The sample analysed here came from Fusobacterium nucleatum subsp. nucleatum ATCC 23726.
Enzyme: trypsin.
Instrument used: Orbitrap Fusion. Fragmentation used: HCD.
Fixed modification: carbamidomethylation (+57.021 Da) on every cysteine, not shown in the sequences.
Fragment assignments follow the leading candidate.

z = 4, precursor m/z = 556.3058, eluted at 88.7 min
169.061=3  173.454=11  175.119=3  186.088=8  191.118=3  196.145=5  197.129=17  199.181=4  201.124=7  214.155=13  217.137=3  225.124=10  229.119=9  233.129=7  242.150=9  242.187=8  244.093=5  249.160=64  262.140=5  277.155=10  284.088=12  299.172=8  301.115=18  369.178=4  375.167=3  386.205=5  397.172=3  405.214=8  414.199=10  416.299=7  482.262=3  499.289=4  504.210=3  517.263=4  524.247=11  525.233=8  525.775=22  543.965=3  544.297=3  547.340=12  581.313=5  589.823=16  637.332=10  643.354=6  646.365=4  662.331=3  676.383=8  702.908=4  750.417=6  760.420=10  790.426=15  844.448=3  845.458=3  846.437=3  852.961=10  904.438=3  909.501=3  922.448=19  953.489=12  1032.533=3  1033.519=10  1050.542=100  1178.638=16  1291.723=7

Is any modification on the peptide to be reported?
No, there is none to report.

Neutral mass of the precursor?
Multiplying (m/z − 1.00728) by 4 gives a neutral mass of 2221.194 Da.

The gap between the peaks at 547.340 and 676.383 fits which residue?
Gap: 129.043 | Match: glutamate (E) | Residue mass: 129.043

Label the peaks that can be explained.
- y3 +IRK, 416.299
- y4 +M, 547.340
- y5 +E, 676.383
- y6 +N, 790.426
- y7 +Y, 953.489
- y8 +P, 1050.542
- y8^2+, 525.775
- y9 +K, 1178.638
- y9^2+, 589.823
- y10 +I, 1291.723
- y10^2+, 646.365
- y11^2+ +I, 702.908
- y12^2+ +D, 760.420
- y14^2+ +GQ, 852.961
- y15^2+ +L, 909.501
- b2 +YI, 277.155
- b3 +Q, 405.214
- y8-H2O, 1032.533
- y8-NH3, 1033.519
- y8-NH3^2+, 517.263
- y9-NH3^2+, 581.313
- y14-NH3^2+, 844.448
- a2, 249.160
- int. GQ, 186.088
- int. DI-CO, 201.124
- int. IQ-CO, 214.155
- int. DI, 229.119
- int. IQ, 242.150
- int. IK, 242.187
- int. QD, 244.093
- int. QLG, 299.172
- int. GQD, 301.115
- int. PYN, 375.167
- int. LGQD, 414.199
- int. PYNE, 504.210

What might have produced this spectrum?
YIQLGQDIIKPYNEMIRK
Confidence in the match: 0.99
Other contenders: none in contention

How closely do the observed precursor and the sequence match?
Calculated m/z: 556.3055; error: +0.5 ppm.

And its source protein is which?
Autotransporter beta-domain protein (HMPREF0397_1283, D5RDJ8), residues 1940 to 1957.

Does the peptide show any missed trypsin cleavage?
1, namely after R17.

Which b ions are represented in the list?
b2 and b3.